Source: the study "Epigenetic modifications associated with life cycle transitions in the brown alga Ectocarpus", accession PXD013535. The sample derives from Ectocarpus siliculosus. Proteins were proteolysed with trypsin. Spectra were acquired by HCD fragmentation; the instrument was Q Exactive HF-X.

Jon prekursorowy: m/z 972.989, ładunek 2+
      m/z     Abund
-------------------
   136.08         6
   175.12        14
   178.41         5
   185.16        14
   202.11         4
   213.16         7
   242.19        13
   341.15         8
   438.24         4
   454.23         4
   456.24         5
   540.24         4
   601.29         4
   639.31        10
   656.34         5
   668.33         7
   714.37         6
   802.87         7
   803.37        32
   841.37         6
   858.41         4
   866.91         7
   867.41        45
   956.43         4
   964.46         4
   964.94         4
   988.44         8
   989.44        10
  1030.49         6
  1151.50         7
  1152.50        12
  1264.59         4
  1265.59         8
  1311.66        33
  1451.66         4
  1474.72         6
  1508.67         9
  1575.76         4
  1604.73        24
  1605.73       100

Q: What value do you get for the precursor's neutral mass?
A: Evaluating 2 × (m/z − 1.00728) gives 1943.963 Da.

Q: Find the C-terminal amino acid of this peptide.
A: R, that is, arginine.

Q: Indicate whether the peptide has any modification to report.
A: None to report.

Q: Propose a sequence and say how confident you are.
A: VLKPGGELYFSDVYSDR
How sure: 99%

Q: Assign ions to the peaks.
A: 1604.73 [y14]; 185.16 [a2]; 175.12 [y1]; 639.31 [y5]; 989.44 [y8 13C]; 341.15 [int PGGE]; 988.44 [y8]; 866.91 [y15(2+)]; 802.87 [y14(2+)]; 1151.50 [y9]; 213.16 [b2]; 841.37 [y7]; 136.08 [Imm-Y]; 454.23 [int PGGEL]; 858.41 [y15-NH3(2+)]; 1264.59 [y10]; 540.24 [y4]

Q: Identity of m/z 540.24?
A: Assignment for m/z 540.24: y4, i.e. the last 4 residues (YSDR), charge 1+.

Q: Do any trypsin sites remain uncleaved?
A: No missed sites.

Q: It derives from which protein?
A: Arsenite methyltransferase (Esi_0180_0016, D7FNT5), residues 242 to 258.

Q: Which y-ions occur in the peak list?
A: y1, y4, y5, y7, y8, y9, y10, y14 and y15.